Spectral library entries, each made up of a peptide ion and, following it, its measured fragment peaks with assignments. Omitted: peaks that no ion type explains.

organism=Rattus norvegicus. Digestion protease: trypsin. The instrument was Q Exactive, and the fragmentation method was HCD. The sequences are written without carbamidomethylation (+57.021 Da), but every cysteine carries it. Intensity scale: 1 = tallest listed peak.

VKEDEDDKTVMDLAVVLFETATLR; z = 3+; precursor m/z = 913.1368
```
837.4453 1.00 y7
950.5287 0.91 y8
1049.5973 0.80 y9
1148.6665 0.40 y10
690.3784 0.35 y6
795.3715 0.31 b14++
561.3345 0.25 y5
1219.7046 0.24 y11
844.9047 0.24 b15++
703.3093 0.12 b12++
460.2882 0.09 y4
759.8517 0.09 b13++
1159.5436 0.08 b10
894.4407 0.08 b16++
228.1707 0.08 b2
175.1190 0.08 y1
389.2500 0.08 y3
1589.7311 0.07 b14
786.3644 0.07 b14-H2O++
716.3100 0.07 b6
300.1550 0.07 int DLA
201.1235 0.06 int TV
1447.8164 0.06 y13
959.4281 0.06 b8
1405.6139 0.05 b12
1060.4794 0.05 b9
1290.5858 0.05 b11
360.1576 0.05 int MDL
1688.8022 0.04 b15
357.2129 0.04 b3
1578.8528 0.04 y14
229.1181 0.04 int DL
835.9021 0.04 b15-H2O++
```
Chance of being right: 99%

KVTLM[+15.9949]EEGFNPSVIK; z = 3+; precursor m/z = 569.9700
```
543.3502 1.00 y5
147.1128 0.80 y1
861.4879 0.64 y8
442.3050 0.43 b4
657.3917 0.41 y6
260.1961 0.39 y2
284.1610 0.33 int PSV
904.4403 0.30 b8
718.3792 0.28 b6
525.3364 0.24 y5-H2O
266.1507 0.22 int PSV-H2O
```
Chance of being right: 99%

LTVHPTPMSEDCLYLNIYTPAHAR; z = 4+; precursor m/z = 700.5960
```
815.4146 1.00 y7
551.3047 0.76 y5
652.3529 0.60 y6
1042.5372 0.44 y9
249.1600 0.30 int LY-CO
228.1350 0.29 int LN
877.4599 0.28 b8
928.4998 0.27 y8
1155.6295 0.26 y10
391.1972 0.24 int YLN
649.3683 0.23 b6
451.2668 0.23 b4
200.1394 0.21 int LN-CO
277.1541 0.20 int LY
175.1191 0.15 y1
276.0644 0.12 int DC
1208.5511 0.12 b11
246.1271 0.12 int CL-CO
1318.6853 0.11 y11
274.1232 0.10 int CL
217.0824 0.10 int SE
246.1563 0.10 y2
504.2810 0.10 int LYLN
389.1482 0.09 int DCL
215.1396 0.09 b2
332.1106 0.09 int SED
1368.5887 0.09 b12
187.1444 0.09 a2
946.4745 0.09 b9-H2O
631.3537 0.08 b6-H2O
437.1855 0.08 int CLY
383.2148 0.08 y3
```
Chance of being right: 99%

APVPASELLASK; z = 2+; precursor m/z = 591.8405
```
915.5149 1.00 y9
169.0973 0.94 b2
141.1022 0.44 a2
458.2605 0.24 y9++
147.1127 0.22 y1
268.1657 0.20 b3
169.1332 0.19 int PV-CO
747.4248 0.12 y7
197.1287 0.12 int PV
1014.5883 0.12 y10
611.3399 0.11 int PASELL
818.4606 0.10 y8
498.2571 0.08 int PASEL
385.1715 0.06 int PASE
418.2679 0.05 y4
305.1826 0.05 y3
```
Chance of being right: 99%